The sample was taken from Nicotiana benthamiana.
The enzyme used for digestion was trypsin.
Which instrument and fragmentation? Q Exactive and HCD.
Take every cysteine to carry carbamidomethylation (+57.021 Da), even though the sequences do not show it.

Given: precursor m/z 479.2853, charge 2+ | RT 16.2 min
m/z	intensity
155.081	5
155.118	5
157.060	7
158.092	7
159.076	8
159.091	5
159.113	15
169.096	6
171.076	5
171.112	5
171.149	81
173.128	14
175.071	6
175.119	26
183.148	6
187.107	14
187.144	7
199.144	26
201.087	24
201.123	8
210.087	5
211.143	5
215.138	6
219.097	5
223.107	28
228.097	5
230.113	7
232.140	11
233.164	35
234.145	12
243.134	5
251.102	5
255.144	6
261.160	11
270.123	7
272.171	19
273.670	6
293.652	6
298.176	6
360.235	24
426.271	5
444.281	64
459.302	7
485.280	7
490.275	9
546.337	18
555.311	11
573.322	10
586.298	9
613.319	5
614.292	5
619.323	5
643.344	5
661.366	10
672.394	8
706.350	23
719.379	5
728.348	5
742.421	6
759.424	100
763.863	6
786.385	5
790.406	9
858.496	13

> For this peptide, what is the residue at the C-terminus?
Lysine, K.

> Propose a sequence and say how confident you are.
{"VVSVEPLSK": "99%"}

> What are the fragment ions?
759.424 → y7
171.149 → a2
444.281 → y4
199.144 → b2
858.496 → y8
234.145 → y2
555.311 → y5-H2O
573.322 → y5
672.394 → y6
298.176 → internal-PLS
426.271 → y4-H2O

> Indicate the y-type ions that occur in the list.
y2, y4, y5, y6, y7 and y8.

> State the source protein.
rRNA biogenesis protein RRP5 isoform X1 (LOC107783659, A0AC58U0Z8, Nicotiana tabacum), residues 1429 to 1437.